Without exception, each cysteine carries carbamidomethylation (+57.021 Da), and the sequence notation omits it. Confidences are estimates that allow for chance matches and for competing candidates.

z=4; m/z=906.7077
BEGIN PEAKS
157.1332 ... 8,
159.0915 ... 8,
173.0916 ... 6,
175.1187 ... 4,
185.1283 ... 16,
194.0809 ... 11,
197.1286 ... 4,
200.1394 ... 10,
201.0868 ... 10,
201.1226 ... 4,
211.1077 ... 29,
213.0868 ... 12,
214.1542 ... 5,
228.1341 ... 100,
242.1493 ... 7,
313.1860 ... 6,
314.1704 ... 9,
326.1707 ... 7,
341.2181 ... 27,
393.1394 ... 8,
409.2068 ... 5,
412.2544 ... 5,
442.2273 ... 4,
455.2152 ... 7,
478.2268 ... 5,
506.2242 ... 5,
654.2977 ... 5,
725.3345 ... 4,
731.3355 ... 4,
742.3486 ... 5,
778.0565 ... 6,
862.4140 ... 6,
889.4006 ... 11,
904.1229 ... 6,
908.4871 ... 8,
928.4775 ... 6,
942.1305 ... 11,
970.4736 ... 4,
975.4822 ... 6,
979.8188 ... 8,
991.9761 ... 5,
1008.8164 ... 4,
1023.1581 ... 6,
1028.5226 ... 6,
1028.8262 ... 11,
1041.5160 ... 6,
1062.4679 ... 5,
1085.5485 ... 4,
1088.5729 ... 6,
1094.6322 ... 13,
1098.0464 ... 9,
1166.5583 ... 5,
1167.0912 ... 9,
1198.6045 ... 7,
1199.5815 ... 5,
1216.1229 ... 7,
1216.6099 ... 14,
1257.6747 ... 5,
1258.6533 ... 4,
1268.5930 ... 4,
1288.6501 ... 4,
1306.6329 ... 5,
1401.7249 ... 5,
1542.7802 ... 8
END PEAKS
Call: VQLAEPDLEQAAHLIQALSNHEDVIHVYDNIE
Chance of being right: 60%
Marked peaks:
BEGIN PEAKS
157.1332 ... 8 = n/a,
159.0915 ... 8 = n/a,
173.0916 ... 6 = n/a,
175.1187 ... 4 = n/a,
185.1283 ... 16 = n/a,
194.0809 ... 11 = n/a,
197.1286 ... 4 = n/a,
200.1394 ... 10 = a2,
201.0868 ... 10 = n/a,
201.1226 ... 4 = n/a,
211.1077 ... 29 = b2-NH3,
213.0868 ... 12 = n/a,
214.1542 ... 5 = n/a,
228.1341 ... 100 = b2,
242.1493 ... 7 = n/a,
313.1860 ... 6 = internal QLA,
314.1704 ... 9 = internal LAE,
326.1707 ... 7 = internal PDL,
341.2181 ... 27 = b3,
393.1394 ... 8 = internal YDN,
409.2068 ... 5 = n/a,
412.2544 ... 5 = b4,
442.2273 ... 4 = internal QLAE,
455.2152 ... 7 = internal EPDL,
478.2268 ... 5 = n/a,
506.2242 ... 5 = internal YDNI,
654.2977 ... 5 = n/a,
725.3345 ... 4 = n/a,
731.3355 ... 4 = n/a,
742.3486 ... 5 = n/a,
778.0565 ... 6 = n/a,
862.4140 ... 6 = n/a,
889.4006 ... 11 = y7,
904.1229 ... 6 = n/a,
908.4871 ... 8 = n/a,
928.4775 ... 6 = n/a,
942.1305 ... 11 = n/a,
970.4736 ... 4 = n/a,
975.4822 ... 6 = n/a,
979.8188 ... 8 = n/a,
991.9761 ... 5 = n/a,
1008.8164 ... 4 = n/a,
1023.1581 ... 6 = n/a,
1028.5226 ... 6 = n/a,
1028.8262 ... 11 = n/a,
1041.5160 ... 6 = n/a,
1062.4679 ... 5 = n/a,
1085.5485 ... 4 = n/a,
1088.5729 ... 6 = n/a,
1094.6322 ... 13 = n/a,
1098.0464 ... 9 = n/a,
1166.5583 ... 5 = n/a,
1167.0912 ... 9 = n/a,
1198.6045 ... 7 = n/a,
1199.5815 ... 5 = n/a,
1216.1229 ... 7 = n/a,
1216.6099 ... 14 = n/a,
1257.6747 ... 5 = n/a,
1258.6533 ... 4 = n/a,
1268.5930 ... 4 = n/a,
1288.6501 ... 4 = n/a,
1306.6329 ... 5 = y23-NH3²⁺,
1401.7249 ... 5 = n/a,
1542.7802 ... 8 = n/a
END PEAKS

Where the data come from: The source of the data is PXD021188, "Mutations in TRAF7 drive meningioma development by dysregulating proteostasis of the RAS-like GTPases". The sample was prepared from Homo sapiens. Tryptic digests of meningeal cells; about 3 µg peptides on an Ultimate 3000 RSLCnano with in-house C18 column and 140 min gradient, coupled to a Q Exactive HF; data-dependent top-16 acquisition, positive mode, HCD. Digestion: trypsin. For these measurements the instrument was Q Exactive HF.